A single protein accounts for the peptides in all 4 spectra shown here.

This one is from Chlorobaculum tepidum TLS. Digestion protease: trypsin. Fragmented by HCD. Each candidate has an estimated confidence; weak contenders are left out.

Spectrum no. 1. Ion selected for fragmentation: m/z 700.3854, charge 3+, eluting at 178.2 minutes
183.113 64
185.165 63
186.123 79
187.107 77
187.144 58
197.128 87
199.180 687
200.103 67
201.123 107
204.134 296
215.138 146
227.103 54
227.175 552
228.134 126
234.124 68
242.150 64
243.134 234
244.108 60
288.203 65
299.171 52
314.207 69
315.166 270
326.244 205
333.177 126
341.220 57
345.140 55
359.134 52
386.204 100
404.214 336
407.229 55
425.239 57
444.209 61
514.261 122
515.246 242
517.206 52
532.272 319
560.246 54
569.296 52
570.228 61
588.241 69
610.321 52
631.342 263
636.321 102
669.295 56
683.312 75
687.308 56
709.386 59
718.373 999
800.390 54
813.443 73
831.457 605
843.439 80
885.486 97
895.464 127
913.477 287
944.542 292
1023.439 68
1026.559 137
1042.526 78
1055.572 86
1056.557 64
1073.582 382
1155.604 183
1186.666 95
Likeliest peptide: LLVAGTDGWIELLSVQAEGK
Confidence: 99%
Assigned peaks: 204.134 y2; 333.177 y3; 404.214 y4; 532.272 y5; 631.342 y6; 718.373 y7; 831.457 y8; 944.542 y9; 1073.582 y10; 1186.666 y11; 227.175 b2; 326.244 b3; 913.477 b9; 1026.559 b10; 1155.604 b11; 186.123 y2-H2O; 187.107 y2-NH3; 315.166 y3-H2O; 386.204 y4-H2O; 514.261 y5-H2O; 515.246 y5-NH3; 813.443 y8-H2O; 407.229 y8-H2O^2; 1055.572 y10-H2O; 1056.557 y10-NH3; 709.386 b8-H2O; 895.464 b9-H2O; 199.180 a2; 885.486 a9; 183.113 internal LS-H2O; 200.103 internal QA; 201.123 internal LS; 215.138 internal IE-CO; 228.134 internal VQ; 243.134 internal IE; 244.108 internal GW; 299.171 internal VQA; 314.207 internal LLS; 341.220 internal LVAG; 345.140 internal AGTD; 359.134 internal DGW

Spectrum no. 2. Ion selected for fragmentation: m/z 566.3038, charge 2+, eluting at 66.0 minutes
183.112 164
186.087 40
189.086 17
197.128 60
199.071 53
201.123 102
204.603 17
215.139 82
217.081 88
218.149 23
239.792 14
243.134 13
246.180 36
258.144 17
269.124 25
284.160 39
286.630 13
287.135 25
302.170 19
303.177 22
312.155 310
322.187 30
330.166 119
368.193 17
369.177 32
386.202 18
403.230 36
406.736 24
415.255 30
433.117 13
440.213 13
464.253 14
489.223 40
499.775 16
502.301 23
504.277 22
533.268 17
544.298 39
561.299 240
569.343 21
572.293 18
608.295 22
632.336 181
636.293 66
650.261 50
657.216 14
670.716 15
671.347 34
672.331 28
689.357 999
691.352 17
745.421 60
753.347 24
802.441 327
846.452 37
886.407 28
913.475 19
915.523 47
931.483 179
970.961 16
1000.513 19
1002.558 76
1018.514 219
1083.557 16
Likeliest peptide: LSEIGAGTVER
Confidence: 99%
Assigned peaks: 403.230 y3; 504.277 y4; 561.299 y5; 632.336 y6; 689.357 y7; 802.441 y8; 931.483 y9; 1018.514 y10; 201.123 b2; 330.166 b3; 287.135 y2-NH3; 386.202 y3-NH3; 671.347 y7-H2O; 672.331 y7-NH3; 913.475 y9-H2O; 1000.513 y10-H2O; 183.112 b2-H2O; 312.155 b3-H2O; 302.170 a3; 186.087 internal GAG; 189.086 internal SE-CO; 199.071 internal SE-H2O; 215.139 internal EI-CO; 217.081 internal SE; 243.134 internal EI; 258.144 internal GTV

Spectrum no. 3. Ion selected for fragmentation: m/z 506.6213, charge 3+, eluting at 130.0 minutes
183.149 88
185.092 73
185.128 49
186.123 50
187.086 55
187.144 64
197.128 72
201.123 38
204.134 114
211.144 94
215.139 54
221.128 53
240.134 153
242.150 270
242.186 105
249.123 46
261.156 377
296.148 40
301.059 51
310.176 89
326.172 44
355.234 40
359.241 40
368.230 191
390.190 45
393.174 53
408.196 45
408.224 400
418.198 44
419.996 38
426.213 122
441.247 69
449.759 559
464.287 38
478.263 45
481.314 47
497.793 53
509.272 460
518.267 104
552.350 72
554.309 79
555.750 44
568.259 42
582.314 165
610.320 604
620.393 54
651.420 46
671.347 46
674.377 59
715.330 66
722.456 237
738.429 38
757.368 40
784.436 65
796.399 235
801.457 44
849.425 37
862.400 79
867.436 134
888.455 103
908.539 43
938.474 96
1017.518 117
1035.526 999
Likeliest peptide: GLALKPAAWTTFGGK
Confidence: 99%
Assigned peaks: 204.134 y2; 261.156 y3; 408.224 y4; 509.272 y5; 610.320 y6; 796.399 y7; 867.436 y8; 938.474 y9; 1035.526 y10; 518.267 y10^2; 582.314 y11^2; 674.377 y13^2; 242.150 b3; 355.234 b4; 651.420 b7; 722.456 b8; 908.539 b9; 186.123 y2-H2O; 390.190 y7-NH3^2; 849.425 y8-H2O; 1017.518 y10-H2O; 185.128 internal LA; 221.128 internal TF-CO; 240.134 internal PAA; 242.186 internal LK; 249.123 internal TF; 368.230 internal KPAA; 426.213 internal PAAW

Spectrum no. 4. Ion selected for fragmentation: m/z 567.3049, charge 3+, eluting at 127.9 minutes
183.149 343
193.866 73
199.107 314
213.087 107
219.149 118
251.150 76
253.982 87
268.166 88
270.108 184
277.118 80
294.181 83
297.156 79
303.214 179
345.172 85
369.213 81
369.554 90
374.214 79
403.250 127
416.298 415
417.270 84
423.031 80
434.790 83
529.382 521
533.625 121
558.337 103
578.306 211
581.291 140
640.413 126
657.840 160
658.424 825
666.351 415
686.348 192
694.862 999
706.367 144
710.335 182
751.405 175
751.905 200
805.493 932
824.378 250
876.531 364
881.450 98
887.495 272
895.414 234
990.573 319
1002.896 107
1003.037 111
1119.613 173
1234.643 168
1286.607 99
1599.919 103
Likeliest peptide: TPIGPDENAFELLKR
Confidence: 95%
Assigned peaks: 303.214 y2; 416.298 y3; 529.382 y4; 658.424 y5; 805.493 y6; 403.250 y6^2; 876.531 y7; 990.573 y8; 1119.613 y9; 1234.643 y10; 666.351 y11^2; 694.862 y12^2; 751.405 y13^2; 533.625 y14^3; 199.107 b2; 369.213 b4; 581.291 b6; 710.335 b7; 824.378 b8; 895.414 b9; 640.413 y5-H2O; 657.840 y11-NH3^2; 686.348 y12-NH3^2; 294.181 b3-H2O; 213.087 internal PD; 268.166 internal PIG; 270.108 internal GPD; 277.118 internal FE; 751.905 y13^2+i

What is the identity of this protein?
Methionyl-tRNA formyltransferase (fmt, Q8KCG8).

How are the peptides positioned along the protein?
TPIGPDENAFELLKR (157-171), LSEIGAGTVER (172-182), GLALKPAAWTTFGGK (230-244), LLVAGTDGWIELLSVQAEGK (273-292).

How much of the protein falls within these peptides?
The protein has 314 residues and they cover 61 of them (19%).